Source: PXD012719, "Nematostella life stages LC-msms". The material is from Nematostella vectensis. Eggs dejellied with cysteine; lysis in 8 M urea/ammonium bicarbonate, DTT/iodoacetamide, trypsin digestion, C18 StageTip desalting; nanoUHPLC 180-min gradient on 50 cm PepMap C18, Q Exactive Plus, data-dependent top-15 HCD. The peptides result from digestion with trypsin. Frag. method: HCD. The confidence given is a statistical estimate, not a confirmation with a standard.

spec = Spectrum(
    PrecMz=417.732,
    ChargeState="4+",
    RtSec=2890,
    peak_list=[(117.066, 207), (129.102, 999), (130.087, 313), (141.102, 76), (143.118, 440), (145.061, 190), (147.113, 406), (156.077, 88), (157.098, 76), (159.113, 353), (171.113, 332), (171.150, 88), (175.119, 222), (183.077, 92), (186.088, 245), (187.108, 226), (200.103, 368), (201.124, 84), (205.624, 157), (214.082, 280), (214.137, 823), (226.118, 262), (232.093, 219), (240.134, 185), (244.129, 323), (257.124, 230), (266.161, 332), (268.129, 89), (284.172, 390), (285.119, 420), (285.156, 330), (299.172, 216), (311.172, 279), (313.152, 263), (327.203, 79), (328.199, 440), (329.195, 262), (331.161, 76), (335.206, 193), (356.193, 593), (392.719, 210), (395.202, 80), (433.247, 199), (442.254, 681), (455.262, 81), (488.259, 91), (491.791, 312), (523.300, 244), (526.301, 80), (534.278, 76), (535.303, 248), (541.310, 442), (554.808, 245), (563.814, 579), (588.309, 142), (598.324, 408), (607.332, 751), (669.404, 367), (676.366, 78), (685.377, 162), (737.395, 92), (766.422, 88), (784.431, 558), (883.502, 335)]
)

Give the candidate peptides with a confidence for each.
- VAQGVSGSVVDKGSIHK (prob. 99%)

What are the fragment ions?
117.066 SG-CO internal | 129.102 y1-H2O | 130.087 y1-NH3 | 143.118 a2 | 145.061 SG internal | 147.113 y1 | 157.098 GV internal | 159.113 VS-CO internal | 171.113 b2 | 186.088 QG internal | 187.108 VS internal | 200.103 AQ internal | 201.124 SI internal | 214.082 SGS-H2O internal | 232.093 SGS internal | 244.129 DK internal | 257.124 AQG internal | 266.161 y2-H2O | 284.172 y2 | 285.156 QGV internal | 299.172 b3 | 328.199 a4 | 331.161 VSGS internal | 335.206 y6^2+ | 356.193 b4 | 392.719 y7^2+ | 395.202 GSIH internal | 433.247 y8-H2O^2+ | 442.254 y8^2+ | 455.262 b5 | 491.791 y9^2+ | 523.300 y5-H2O | 526.301 y10-H2O^2+ | 535.303 y10^2+ | 541.310 y5 | 554.808 y11-H2O^2+ | 563.814 y11^2+ | 598.324 y12-H2O^2+ | 607.332 y12^2+ | 669.404 y6 | 676.366 y14-H2O^2+ | 685.377 y14^2+ | 766.422 y7-H2O | 784.431 y7 | 883.502 y8

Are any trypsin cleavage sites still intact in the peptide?
1, namely after K12.

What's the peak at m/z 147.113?
For m/z 147.113, the assignment is y1: the last residue (K), charge 1+.

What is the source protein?
Inosine-5'-monophosphate dehydrogenase (NEMVEDRAFT_v1g177384, A7RG06), residues 439 to 455.